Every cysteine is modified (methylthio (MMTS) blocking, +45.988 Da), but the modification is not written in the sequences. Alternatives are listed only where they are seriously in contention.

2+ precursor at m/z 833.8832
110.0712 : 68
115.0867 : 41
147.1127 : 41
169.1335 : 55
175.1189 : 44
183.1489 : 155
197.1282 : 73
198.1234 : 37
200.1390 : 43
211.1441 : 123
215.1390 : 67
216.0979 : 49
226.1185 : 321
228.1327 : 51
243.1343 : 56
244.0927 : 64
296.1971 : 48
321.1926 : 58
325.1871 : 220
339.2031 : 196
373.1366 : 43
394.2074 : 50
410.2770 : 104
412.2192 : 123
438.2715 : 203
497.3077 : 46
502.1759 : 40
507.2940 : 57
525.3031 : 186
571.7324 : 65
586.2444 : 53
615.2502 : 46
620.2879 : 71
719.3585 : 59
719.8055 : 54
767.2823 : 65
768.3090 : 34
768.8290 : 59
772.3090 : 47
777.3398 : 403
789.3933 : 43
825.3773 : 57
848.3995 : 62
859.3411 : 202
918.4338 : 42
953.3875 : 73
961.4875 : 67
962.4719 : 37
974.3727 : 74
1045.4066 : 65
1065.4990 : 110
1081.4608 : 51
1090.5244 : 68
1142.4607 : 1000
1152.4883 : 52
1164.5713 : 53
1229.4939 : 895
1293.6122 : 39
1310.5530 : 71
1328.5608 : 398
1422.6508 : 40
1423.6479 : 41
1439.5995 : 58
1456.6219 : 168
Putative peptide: LPQVSPADSGEYVCR [0.99]
Formula: C70H111N19O24S2
Monoisotopic mass: 1665.7491 Da
Intensity explained: 76%
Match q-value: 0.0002
Taxon: Rattus norvegicus
Observed mass: 1665.752 Da
Peak annotations: 175.1189 (y(1)); 183.1489 (a(2)); 198.1234 (internal PQ-28); 200.1390 (internal QV-28); 211.1441 (b(2)); 226.1185 (internal PQ); 228.1327 (internal QV); 321.1926 (b(3)-18); 325.1871 (internal PQV); 339.2031 (b(3)); 410.2770 (a(4)); 412.2192 (internal PQVS); 438.2715 (b(4)); 497.3077 (a(5)); 507.2940 (b(5)-18); 525.3031 (b(5)); 571.7324 (y(10)^2+); 586.2444 (y(4)); 615.2502 (y(11)^2+); 719.8055 (y(13)-18^2+); 768.8290 (y(14)-17^2+); 772.3090 (y(6)); 777.3398 (y(14)^2+); 859.3411 (y(7)); 974.3727 (y(8)); 1045.4066 (y(9)); 1142.4607 (y(10)); 1229.4939 (y(11)); 1310.5530 (y(12)-18); 1328.5608 (y(12)); 1439.5995 (y(13)-17); 1456.6219 (y(13))

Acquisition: Source organism: Rattus norvegicus. Conditions of this sample: strain: BXH6 recombinant inbred; material: liver; genotype: Tuft1 nonsense mutant. The digestion used trypsin. The instrument in this experiment was Orbitrap Exploris 480; ions were fragmented by HCD.